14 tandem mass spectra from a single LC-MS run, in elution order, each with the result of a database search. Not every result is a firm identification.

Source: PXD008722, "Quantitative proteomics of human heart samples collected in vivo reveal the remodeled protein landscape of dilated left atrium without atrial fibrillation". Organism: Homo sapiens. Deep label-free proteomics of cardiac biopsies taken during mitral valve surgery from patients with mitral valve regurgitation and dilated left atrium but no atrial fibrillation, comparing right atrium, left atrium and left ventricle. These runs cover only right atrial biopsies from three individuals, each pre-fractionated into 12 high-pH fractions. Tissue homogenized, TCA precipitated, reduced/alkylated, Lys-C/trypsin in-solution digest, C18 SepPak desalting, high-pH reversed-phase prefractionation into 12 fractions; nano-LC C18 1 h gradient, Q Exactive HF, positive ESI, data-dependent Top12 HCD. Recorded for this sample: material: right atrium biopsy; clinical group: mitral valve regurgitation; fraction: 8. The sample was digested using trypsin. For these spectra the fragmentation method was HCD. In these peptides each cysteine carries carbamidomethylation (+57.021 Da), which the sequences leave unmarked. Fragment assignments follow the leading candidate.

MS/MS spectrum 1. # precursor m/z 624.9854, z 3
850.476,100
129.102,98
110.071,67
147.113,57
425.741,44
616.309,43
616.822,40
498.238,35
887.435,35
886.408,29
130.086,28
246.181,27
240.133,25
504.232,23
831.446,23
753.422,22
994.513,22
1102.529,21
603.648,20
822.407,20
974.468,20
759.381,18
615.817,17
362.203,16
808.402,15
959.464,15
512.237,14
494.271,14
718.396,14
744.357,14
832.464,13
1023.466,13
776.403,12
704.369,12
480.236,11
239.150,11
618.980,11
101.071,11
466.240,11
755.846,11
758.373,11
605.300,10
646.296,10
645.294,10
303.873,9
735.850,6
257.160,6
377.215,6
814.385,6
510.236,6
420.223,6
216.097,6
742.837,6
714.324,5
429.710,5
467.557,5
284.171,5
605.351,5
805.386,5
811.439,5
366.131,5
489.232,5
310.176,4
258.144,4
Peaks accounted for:
  110.071 H immonium
  129.102 y1-H2O
  130.086 y1-NH3
  147.113 y1
  240.133 b3-H2O
  246.181 y2
  258.144 b3
  377.215 y7++
  425.741 y8++
  494.271 y9++
  512.237 b9++
  603.648 parent-CH4SO+++
  605.300 internal-PP[Oxidation]GHTV
  618.980 parent-H2O+++
  645.294 b6-NH3
  714.324 b13++
  744.357 y13++
  753.422 y7
  755.846 b14-H2O++
  776.403 y14-CH4SO++
  805.386 b15-H2O++
  808.402 y14++
  814.385 b15++
  822.407 b8-CH4SO
  832.464 y8-H2O
  850.476 y8
  886.408 b8
  959.464 b9-CH4SO
  1023.466 b9
Putative peptide: GSIKEM[Oxidation]SHHPP[Oxidation]GHTVVK 70%
Observed mass: 1871.934 Da

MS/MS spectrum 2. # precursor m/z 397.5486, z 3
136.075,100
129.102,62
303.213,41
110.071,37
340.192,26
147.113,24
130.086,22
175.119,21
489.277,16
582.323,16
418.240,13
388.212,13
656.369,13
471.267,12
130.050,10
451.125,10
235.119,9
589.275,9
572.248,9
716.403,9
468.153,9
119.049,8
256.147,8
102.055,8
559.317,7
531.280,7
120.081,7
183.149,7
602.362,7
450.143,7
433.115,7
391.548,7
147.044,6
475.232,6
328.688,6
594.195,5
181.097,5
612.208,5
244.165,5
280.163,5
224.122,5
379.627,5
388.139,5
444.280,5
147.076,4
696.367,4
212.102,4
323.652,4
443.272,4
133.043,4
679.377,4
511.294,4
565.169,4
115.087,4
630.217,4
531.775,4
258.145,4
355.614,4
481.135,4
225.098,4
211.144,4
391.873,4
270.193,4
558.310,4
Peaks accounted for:
  133.043 C(cam) immonium
  175.119 y1
  303.213 y2
  391.548 parent-H2O+++
  391.873 parent-NH3+++
  418.240 y3
  471.267 y4-H2O
  475.232 b4
  489.277 y4
  531.775 y9++
  572.248 b5-NH3
  589.275 b5
  602.362 y5
  716.403 y6
Putative peptide: KCSVNLAN[Deamidated]KR 99%
Theoretical neutral mass: 1189.6237 Da; Precursor error: +0.2 ppm; Observed mass: 1189.624 Da

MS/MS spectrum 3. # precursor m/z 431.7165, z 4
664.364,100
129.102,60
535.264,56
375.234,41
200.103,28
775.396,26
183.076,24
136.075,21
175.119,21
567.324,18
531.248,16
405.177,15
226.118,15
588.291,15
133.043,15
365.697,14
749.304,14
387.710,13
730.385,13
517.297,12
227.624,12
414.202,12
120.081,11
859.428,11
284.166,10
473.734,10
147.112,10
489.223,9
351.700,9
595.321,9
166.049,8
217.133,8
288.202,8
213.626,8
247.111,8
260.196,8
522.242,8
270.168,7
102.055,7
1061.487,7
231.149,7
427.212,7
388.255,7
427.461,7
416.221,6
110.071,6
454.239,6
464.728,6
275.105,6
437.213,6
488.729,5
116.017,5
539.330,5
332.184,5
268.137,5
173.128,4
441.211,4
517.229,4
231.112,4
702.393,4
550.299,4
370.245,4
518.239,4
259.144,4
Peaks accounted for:
  102.055 E immonium
  110.071 H immonium
  120.081 F immonium
  129.102 y1-H2O
  147.112 y1
  173.128 a2
  365.697 y6++
  427.212 parent-NH3++++
  427.461 parent-NH3++++ isotope
  454.239 y4-CH4SO
  464.728 y8-H2O++
  473.734 y8++
  518.239 y4
  522.242 y9-H2O++
  531.248 y9++
  567.324 y5-CH4SO
  730.385 y6
  1061.487 y9
Putative peptide: SLFRASDESVLSM[Oxidation]HK isolated at M+1 55%
Observed mass: 1722.837 Da (M+1 peak)

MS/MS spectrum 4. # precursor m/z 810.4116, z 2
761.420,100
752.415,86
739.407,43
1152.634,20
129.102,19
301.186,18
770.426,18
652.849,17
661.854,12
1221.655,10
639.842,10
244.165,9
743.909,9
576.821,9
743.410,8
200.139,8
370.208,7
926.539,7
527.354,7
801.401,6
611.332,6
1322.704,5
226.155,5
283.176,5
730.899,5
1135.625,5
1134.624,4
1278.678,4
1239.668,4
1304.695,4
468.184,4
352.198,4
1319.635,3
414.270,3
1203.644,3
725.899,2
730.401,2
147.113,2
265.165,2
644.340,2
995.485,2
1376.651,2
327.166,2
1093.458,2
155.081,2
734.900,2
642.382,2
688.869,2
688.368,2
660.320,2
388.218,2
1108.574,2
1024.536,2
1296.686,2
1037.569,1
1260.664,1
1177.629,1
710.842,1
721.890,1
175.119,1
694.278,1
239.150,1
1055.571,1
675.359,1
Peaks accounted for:
  129.102 y1-H2O
  147.113 y1
  155.081 internal-GP
  200.139 b2
  226.155 y2-H2O
  244.165 y2
  283.176 b3-H2O
  301.186 b3
  327.166 b7-H3PO4++
  370.208 b4-H3PO4
  414.270 y4
  468.184 b4
  527.354 y5
  576.821 y11++
  611.332 b12-H3PO4++
  639.842 b13-H3PO4++
  642.382 y6
  660.320 b12++
  661.854 y13-H3PO4++
  688.368 b14-H3PO4++
  688.869 b14-H3PO4++ isotope
  694.278 b6
  710.842 y13++
  725.899 y14-H3PO4++
  761.420 parent-H3PO4++
  801.401 parent-H2O++
  926.539 y9
  995.485 b10-H3PO4
  1037.569 y10-H2O
  1093.458 b10
  1108.574 b11-H3PO4
  1134.624 y11-H2O
  1135.625 y11-H2O isotope
  1152.634 y11
  1221.655 b12-H3PO4
  1278.678 b13-H3PO4
  1319.635 b12
  1322.704 y13-H3PO4
  1376.651 b13
Putative peptide: AKTS[Phospho]PEGARDLLGPK 55%; else AKT[Phospho]SPEGARDLLGPK 45%
From protein: LIM domain-binding protein 3 (LDB3, O75112); Observed mass: 1618.809 Da

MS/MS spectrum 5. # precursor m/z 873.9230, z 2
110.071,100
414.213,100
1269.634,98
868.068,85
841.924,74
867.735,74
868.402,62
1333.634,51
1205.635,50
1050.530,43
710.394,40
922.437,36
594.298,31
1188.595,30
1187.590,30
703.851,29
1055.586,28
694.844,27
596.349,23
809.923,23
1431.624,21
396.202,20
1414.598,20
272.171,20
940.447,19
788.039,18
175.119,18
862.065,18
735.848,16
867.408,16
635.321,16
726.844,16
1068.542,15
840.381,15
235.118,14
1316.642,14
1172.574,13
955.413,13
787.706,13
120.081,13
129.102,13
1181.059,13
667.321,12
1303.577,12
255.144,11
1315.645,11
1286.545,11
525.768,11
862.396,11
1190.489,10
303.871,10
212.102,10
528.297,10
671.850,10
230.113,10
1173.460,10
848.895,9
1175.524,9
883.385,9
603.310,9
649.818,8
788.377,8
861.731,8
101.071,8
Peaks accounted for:
  101.071 Q immonium
  110.071 H immonium
  175.119 y1
  396.202 b3-H2O
  414.213 b3
  667.321 y12++
  735.848 y13++
  1333.634 y12
Putative peptide: LYHPNNAQLGM[Dioxidation]AVMR 20%; else LYHPNNAQLGMAVM[Dioxidation]R 15%
Observed mass: 1745.831 Da

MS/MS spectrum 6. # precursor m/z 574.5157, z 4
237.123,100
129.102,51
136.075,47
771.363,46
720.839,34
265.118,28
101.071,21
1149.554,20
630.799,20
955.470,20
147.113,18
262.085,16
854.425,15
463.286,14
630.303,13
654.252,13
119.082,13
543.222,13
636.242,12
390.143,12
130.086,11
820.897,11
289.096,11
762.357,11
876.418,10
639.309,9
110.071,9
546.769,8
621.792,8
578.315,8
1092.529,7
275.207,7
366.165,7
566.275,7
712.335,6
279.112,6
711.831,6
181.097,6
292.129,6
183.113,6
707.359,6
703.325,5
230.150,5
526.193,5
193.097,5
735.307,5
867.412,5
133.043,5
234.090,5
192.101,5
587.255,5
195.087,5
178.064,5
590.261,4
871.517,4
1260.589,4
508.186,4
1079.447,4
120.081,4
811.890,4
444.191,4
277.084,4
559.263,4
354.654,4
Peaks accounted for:
  101.071 Q immonium
  110.071 H immonium
  120.081 F immonium
  129.102 y1-H2O
  130.086 y1-NH3
  133.043 C(cam) immonium
  136.075 Y immonium
  147.113 y1
  195.087 internal-GH
  230.150 internal-TK
  234.090 internal-TC-CO
  237.123 a2
  262.085 internal-TC
  265.118 b2
  275.207 y2
  289.096 internal-CQ
  292.129 internal-YQ
  366.165 b3
  390.143 internal-TCQ
  463.286 y4
  508.186 b4-H2O
  526.193 b4
  546.769 y9++
  566.275 y10-H2O++
  578.315 y5
  630.303 y11-H2O++
  630.799 y11-NH3++
  636.242 b5-H2O
  639.309 y11++
  654.252 b5
  707.359 y6
  711.831 y12-H2O++
  712.335 y12-H2O++ isotope
  720.839 y12++
  735.307 b6-H2O
  762.357 y13-H2O++
  771.363 y13++
  811.890 y14-H2O++
  820.897 y14++
  854.425 y7
  876.418 y15-NH3++
  955.470 y8
  1092.529 y9
  1149.554 y10
  1260.589 y11-NH3
Putative peptide: TYTCQVTYQGHTFEDSTKK isolated at M+1 80%; else TYTCQVTYQGHTFQ[Deamidated]DSTKK isolated at M+1 10%
Observed mass: 2294.034 Da (M+1 peak)

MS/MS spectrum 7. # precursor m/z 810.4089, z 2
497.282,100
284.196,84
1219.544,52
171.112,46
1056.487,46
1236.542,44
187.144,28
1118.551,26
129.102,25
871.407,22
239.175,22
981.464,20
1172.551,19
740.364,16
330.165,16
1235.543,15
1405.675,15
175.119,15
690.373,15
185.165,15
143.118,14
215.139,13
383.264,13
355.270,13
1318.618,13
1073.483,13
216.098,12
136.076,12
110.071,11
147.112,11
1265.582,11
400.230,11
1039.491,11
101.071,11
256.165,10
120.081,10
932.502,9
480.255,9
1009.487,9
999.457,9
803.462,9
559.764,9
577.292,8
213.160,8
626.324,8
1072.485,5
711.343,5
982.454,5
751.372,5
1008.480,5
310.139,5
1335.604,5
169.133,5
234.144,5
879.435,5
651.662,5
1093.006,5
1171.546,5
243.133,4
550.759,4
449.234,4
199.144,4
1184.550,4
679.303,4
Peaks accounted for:
  101.071 Q immonium
  129.102 y1-H2O
  147.112 y1
  187.144 a2
  215.139 b2
  234.144 y2
  330.165 b3
  449.234 y4
  577.292 y5
  690.373 y6
  751.372 y14-NH3++
  803.462 y7
  932.502 y8
  1405.675 y13
Putative peptide: TLN[Deamidated]ATGEEIIQQSSK 99%
Theoretical neutral mass: 1618.8050 Da; Precursor error: -1.1 ppm; From protein: Dystrophin (DMD, P11532); Observed mass: 1618.803 Da

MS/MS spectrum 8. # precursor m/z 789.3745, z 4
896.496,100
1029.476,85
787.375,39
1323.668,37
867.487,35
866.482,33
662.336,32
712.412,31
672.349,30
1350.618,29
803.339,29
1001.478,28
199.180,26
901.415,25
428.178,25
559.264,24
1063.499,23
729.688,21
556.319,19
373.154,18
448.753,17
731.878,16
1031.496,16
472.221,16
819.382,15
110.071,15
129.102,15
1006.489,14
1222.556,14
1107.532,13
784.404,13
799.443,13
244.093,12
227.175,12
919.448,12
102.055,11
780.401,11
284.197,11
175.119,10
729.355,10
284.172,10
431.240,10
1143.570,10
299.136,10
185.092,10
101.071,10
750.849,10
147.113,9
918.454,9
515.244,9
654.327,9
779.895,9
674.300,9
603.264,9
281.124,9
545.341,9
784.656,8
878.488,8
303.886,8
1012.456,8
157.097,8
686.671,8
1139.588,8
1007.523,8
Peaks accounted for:
  101.071 Q immonium
  102.055 E immonium
  110.071 H immonium
  129.102 y1-H2O
  147.113 y1
  157.097 internal-PS-CO
  185.092 internal-PS
  244.093 internal-NE
  281.124 internal-PSN-H2O
  284.172 y2
  299.136 internal-PSN
  373.154 internal-QPM[Oxidation]
  428.178 internal-EPSN
  431.240 y3
  448.753 y8++
  472.221 internal-PM[Oxidation]QV
  515.244 b9++
  559.264 b5
  603.264 internal-PM[Oxidation]QVM
  662.336 y12++
  672.349 b6
  674.300 internal-PM[Oxidation]QVMA
  712.412 y6
  750.849 b13++
  787.375 b7
  799.443 y7
  819.382 y15-NH3++
  878.488 y8-H2O
  896.496 y8
  901.415 b8
  1001.478 a9
  1007.523 y9-H2O
  1012.456 b9-NH3
  1029.476 b9
  1063.499 y19++
  1139.588 y10
  1323.668 y12
Putative peptide: MREAALN[Deamidated]NQPM[Oxidation]QVMAEPSNEPSPALFHK 80%; else MREAALN[Deamidated]NQPMQVM[Oxidation]AEPSNEPSPALFHK 10%; else MREAALN[Deamidated]NQP[Oxidation]MQVMAEPSNEPSPALFHK 10%
From protein: Histone-lysine N-methyltransferase SMYD1 (SMYD1, Q8NB12); Observed mass: 3153.469 Da

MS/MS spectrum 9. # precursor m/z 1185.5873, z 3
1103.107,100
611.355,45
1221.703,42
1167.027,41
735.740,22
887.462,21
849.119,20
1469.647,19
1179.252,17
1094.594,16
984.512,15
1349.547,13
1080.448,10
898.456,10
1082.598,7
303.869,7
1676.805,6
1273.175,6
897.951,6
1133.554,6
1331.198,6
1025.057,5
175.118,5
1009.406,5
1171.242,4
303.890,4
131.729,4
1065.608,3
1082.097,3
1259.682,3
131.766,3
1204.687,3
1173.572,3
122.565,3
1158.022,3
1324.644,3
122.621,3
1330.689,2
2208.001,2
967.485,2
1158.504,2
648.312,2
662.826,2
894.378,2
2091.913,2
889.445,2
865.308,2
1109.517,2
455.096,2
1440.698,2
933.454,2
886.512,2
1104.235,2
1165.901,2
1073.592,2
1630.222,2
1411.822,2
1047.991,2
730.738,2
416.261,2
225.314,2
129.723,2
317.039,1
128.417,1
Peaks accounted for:
  175.118 y1
  416.261 y3
  611.355 y11++
  648.312 b5
  894.378 b7
  1009.406 b8
  1080.448 b9
  1094.594 y19-NH3++
  1103.107 y19++
  1109.517 b19++
  1158.022 b20-H2O++
  1158.504 b20-NH3++
  1167.027 b20++
  1179.252 parent-H2O+++
  1204.687 y11-NH3
  1221.703 y11
  1273.175 y23++
  1330.689 y24++
  1331.198 y24++ isotope
  1349.547 b12
Putative peptide: VQAWYMDDAPGDPRQPHRPDPGRPVGLEQLR isolated at M+1 90%
Theoretical neutral mass: 3552.7433 Da; From protein: Acireductone dioxygenase (ADI1, Q9BV57); Observed mass: 3553.740 Da (M+1 peak)

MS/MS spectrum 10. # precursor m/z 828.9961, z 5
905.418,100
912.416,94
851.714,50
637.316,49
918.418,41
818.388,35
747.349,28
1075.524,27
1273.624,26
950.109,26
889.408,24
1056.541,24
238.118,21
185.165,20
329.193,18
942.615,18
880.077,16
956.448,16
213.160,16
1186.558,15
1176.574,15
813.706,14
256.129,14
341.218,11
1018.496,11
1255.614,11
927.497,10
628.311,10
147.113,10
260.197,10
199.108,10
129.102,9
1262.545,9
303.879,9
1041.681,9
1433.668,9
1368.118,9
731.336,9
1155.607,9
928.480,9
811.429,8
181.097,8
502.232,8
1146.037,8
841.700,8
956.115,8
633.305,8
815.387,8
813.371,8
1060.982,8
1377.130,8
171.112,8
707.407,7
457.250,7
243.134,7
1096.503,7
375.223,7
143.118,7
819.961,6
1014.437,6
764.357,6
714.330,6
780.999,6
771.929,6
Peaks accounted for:
  129.102 y1-H2O
  143.118 internal-VA-CO
  147.113 y1
  171.112 internal-VA
  181.097 internal-PT-H2O
  185.165 a2
  199.108 internal-PT
  213.160 b2
  238.118 internal-PTG-H2O
  256.129 internal-PTG
  260.197 y2
  375.223 y3
  628.311 y12-H2O++
  633.305 y5
  637.316 y12++
  731.336 b21+++
  747.349 y6
  764.357 b22+++
  813.371 b23+++
  813.706 b23+++ isotope
  818.388 y7
  851.714 b24+++
  889.408 b25+++
  905.418 y8
  918.418 b26+++
  956.115 b27+++
  956.448 b27+++ isotope
  1018.496 y9
  1060.982 b20++
  1075.524 y10
  1096.503 b21++
  1146.037 b22++
  1176.574 y11
  1255.614 y12-H2O
  1273.624 y12
  1368.118 b26-H2O++
  1377.130 b26++
  1433.668 b27++
Putative peptide: IVACASYKPSREESSSGSSHAVM[Oxidation]DISLPTGISANEEDLK isolated at M+2 99%
Theoretical neutral mass: 4137.9471 Da; From protein: Complement C5 (C5, P01031); Observed mass: 4139.944 Da (M+2 peak)

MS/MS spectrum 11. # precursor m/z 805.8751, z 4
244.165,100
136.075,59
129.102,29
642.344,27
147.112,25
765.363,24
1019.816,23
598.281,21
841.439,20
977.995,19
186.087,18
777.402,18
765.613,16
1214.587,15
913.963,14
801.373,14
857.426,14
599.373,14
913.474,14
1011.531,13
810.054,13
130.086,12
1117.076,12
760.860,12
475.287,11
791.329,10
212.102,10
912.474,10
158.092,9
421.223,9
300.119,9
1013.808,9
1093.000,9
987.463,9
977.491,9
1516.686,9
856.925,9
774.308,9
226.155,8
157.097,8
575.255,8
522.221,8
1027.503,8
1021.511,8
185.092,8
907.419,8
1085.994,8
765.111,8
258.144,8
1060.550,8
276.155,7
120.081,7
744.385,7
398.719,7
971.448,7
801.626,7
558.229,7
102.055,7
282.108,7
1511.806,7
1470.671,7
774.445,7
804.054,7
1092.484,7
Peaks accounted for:
  102.055 E immonium
  120.081 F immonium
  129.102 y1-H2O
  130.086 y1-NH3
  147.112 y1
  158.092 a2
  186.087 b2
  226.155 y2-H2O
  244.165 y2
  282.108 internal-PSD-H2O
  300.119 internal-PSD
  421.223 y8++
  558.229 b6-NH3
  575.255 b6
  598.281 internal-PNASLD
  744.385 y7
  774.308 b8-NH3
  791.329 b8
  841.439 y8
  856.925 y16++
  857.426 y16++ isotope
  912.474 y9
  913.474 y17++
  977.491 y19++
  977.995 y19++ isotope
  1027.503 y10
Putative peptide: NAAGNFSEPSDSSGAITARDEIDAPNASLDPK isolated at M+3 65%; else NAAGN[Deamidated]FSEPSDSSGAITARDEIDAPNASLDPK isolated at M+2 20%
From protein: Titin (TTN, Q8WZ42); Observed mass: 3219.471 Da (M+3 peak)

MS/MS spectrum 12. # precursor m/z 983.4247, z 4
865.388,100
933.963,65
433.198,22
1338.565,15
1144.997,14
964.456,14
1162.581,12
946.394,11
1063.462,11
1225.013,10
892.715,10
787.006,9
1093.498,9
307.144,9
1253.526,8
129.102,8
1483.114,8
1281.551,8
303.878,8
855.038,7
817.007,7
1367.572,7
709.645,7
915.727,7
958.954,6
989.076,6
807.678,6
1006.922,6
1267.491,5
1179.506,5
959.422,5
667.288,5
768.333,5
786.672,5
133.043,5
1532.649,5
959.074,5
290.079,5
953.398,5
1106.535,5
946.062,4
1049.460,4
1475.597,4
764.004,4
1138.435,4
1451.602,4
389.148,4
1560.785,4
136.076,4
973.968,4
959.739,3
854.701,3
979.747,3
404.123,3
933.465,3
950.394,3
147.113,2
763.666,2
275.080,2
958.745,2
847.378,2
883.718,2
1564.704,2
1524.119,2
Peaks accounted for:
  129.102 y1-H2O
  133.043 C(cam) immonium
  136.076 Y immonium
  147.113 y1
  275.080 internal-NC
  290.079 internal-CE
  307.144 y2
  389.148 internal-CEV
  404.123 internal-NCE
  433.198 y7++
  667.288 y5
  763.666 b18+++
  764.004 b18+++ isotope
  768.333 y6
  817.007 b19+++
  847.378 y7-H2O
  854.701 b20+++
  855.038 b20+++ isotope
  865.388 y7
  892.715 b21+++
  946.062 b22+++
  946.394 b22+++ isotope
  964.456 y8
  989.076 b23+++
  1006.922 b16++
  1063.462 b17++
  1093.498 y9
  1144.997 b18++
  1225.013 b19++
  1253.526 y10
  1281.551 b20++
  1338.565 b21++
  1367.572 y11
  1483.114 b23++
  1524.119 b24-NH3++
  1532.649 b24++
Putative peptide: KSDQPMCEEHEEERINIYCLNCEVPTCSLCK isolated at M+2 90%
Theoretical neutral mass: 3927.6664 Da; From protein: Tripartite motif-containing protein 55 (TRIM55, Q9BYV6); Observed mass: 3929.670 Da (M+2 peak)

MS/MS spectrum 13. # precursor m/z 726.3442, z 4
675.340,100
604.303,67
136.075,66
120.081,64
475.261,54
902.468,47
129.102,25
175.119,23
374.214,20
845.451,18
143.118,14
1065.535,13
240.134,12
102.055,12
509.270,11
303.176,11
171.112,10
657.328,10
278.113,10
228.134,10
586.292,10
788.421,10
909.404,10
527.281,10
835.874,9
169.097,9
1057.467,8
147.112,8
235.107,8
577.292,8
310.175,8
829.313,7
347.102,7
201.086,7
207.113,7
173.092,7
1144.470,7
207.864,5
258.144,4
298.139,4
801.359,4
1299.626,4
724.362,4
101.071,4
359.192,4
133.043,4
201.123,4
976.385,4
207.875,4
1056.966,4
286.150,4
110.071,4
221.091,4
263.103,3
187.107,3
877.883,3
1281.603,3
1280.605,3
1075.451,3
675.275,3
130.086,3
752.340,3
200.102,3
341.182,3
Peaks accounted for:
  101.071 Q immonium
  102.055 a1
  120.081 F immonium
  133.043 C(cam) immonium
  136.075 Y immonium
  143.118 internal-GL-CO
  169.097 internal-PA
  171.112 internal-GL
  173.092 internal-TA
  175.119 y1
  187.107 internal-VS
  200.102 internal-AQ
  201.086 internal-AE
  207.113 internal-SF-CO
  221.091 internal-YG
  228.134 internal-GGL
  235.107 internal-SF
  240.134 b2-H2O
  258.144 b2
  263.103 internal-DF
  278.113 internal-YGG
  286.150 y2-NH3
  298.139 internal-PAE
  303.176 y2
  341.182 b3-H2O
  347.102 internal-CAD
  359.192 b3
  374.214 y3
  475.261 y4
  509.270 b5-H2O
  527.281 b5
  586.292 y5-H2O
  604.303 y5
  657.328 y6-H2O
  675.340 y6
  788.421 y7
  801.359 b15++
  835.874 b16-H2O++
  845.451 y8
  902.468 y9
  909.404 b17-H2O++
  1056.966 b20++
  1057.467 b20++ isotope
  1065.535 y10
  1299.626 y12
Putative peptide: EKTPAPAEGQCADFVSFYGGLAETAQR isolated at M+2 99%
Theoretical neutral mass: 2899.3447 Da; From protein: Malonyl-CoA decarboxylase, mitochondrial (MLYCD, O95822); Observed mass: 2901.348 Da (M+2 peak)

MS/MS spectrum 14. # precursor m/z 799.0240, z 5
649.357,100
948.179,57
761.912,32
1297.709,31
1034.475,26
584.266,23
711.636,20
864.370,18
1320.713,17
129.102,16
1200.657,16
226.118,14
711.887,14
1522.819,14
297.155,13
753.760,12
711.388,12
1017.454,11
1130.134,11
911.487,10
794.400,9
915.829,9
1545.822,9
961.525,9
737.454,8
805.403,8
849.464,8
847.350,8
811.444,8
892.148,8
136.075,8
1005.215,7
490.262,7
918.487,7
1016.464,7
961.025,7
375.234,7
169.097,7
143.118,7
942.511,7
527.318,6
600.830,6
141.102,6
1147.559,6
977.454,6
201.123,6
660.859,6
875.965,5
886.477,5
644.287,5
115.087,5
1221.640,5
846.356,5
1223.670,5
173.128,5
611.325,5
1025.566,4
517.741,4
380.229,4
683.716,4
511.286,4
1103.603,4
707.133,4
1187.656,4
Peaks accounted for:
  136.075 Y immonium
  141.102 internal-PA-CO
  169.097 internal-PA
  173.128 a2
  201.123 b2
  226.118 internal-PQ
  297.155 internal-PAQ
  375.234 y3
  380.229 internal-PPGK
  490.262 y4
  584.266 internal-PAQTAD
  600.830 y11++
  644.287 b6
  649.357 y12++
  683.716 y19+++
  753.760 y21+++
  761.912 y14++
  805.403 y7
  811.444 y15++
  846.356 b8-H2O
  847.350 b8-NH3
  849.464 y24+++
  864.370 b8
  875.965 y16++
  892.148 y25+++
  911.487 y17++
  915.829 y26+++
  918.487 y8
  948.179 y27+++
  961.025 y18++
  961.525 y18++ isotope
  977.454 b9
  1016.464 b10-H2O
  1017.454 b10-NH3
  1034.475 b10
  1103.603 y10
  1130.134 y21++
  1147.559 b11
  1187.656 y22++
  1200.657 y11
  1297.709 y12
  1522.819 y14
Putative peptide: VTAENEYGIGLPAQTADPIKVAEVPQPPGKITVDDVTR isolated at M+2 99%
Theoretical neutral mass: 3988.0793 Da; From protein: Titin (TTN, Q8WZ42); Observed mass: 3990.084 Da (M+2 peak)